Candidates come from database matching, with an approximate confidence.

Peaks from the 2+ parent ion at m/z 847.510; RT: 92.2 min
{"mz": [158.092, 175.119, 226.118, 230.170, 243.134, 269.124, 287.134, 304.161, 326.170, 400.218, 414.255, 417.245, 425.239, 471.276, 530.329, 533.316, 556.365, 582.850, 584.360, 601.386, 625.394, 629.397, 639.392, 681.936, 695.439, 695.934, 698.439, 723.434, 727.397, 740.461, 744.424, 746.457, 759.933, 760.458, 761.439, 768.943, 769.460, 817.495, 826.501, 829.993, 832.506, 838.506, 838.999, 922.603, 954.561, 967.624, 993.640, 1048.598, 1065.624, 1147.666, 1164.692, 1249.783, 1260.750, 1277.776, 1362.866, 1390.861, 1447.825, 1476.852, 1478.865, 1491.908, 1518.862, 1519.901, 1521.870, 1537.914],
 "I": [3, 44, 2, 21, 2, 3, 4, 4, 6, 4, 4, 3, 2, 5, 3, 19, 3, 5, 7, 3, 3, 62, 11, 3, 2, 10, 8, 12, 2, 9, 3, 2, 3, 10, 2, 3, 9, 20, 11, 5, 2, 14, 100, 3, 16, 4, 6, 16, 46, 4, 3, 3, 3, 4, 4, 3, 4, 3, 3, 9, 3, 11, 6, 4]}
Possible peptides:
1) (tmt)-PSGIRPIDVLLER, probability 99%
Modified residues: a TMT 6/10/11-plex tag on the N-terminus
Calculated monoisotopic mass: 1693.0089 Da
Cleavages seen: 10 of 12
Residues the ladder does not order: P1-S2, P6-I7
Peaks accounted for: 175.119 (y1 +R) | 304.161 (y2 +E) | 417.245 (y3 +L) | 530.329 (y4 +L) | 629.397 (y5 +V) | 744.424 (y6 +D) | 954.561 (y8 +PI) | 414.255 (b2 +(tmt)-PS) | 471.276 (b3 +G) | 584.360 (b4 +I) | 740.461 (b5 +R) | 1065.624 (b8 +PID) | 533.316 (b8^2) | 1164.692 (b9 +V) | 582.850 (b9^2) | 1277.776 (b10 +L) | 639.392 (b10^2) | 1390.861 (b11 +L) | 695.934 (b11^2) | 1519.901 (b12 +E) | 760.458 (b12^2) | 158.092 (y1-NH3) | 287.134 (y2-NH3) | 400.218 (y3-NH3) | 727.397 (y6-NH3) | 723.434 (b5-NH3) | 1048.598 (b8-NH3) | 1147.666 (b9-NH3) | 1260.750 (b10-NH3) | 556.365 (a4) | 1249.783 (a10) | 1362.866 (a11) | 1491.908 (a12) | 838.506 (precursor-H2O^2) | 838.999 (precursor-NH3^2) | 243.134 (internal-LE) | 326.170 (internal-PID) | 425.239 (internal-PIDV) | 230.170 (whole tag)

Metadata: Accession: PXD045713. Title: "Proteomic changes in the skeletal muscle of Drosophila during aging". Derived from Drosophila melanogaster. Sample conditions: run type: fraction series; strain: w1118; material: thorax (skeletal muscle), male; mixed conditions: age 1 week and 8 weeks; fraction: 2. The digesting enzyme was trypsin. Fragmentation by HCD; spectra measured on Orbitrap Fusion.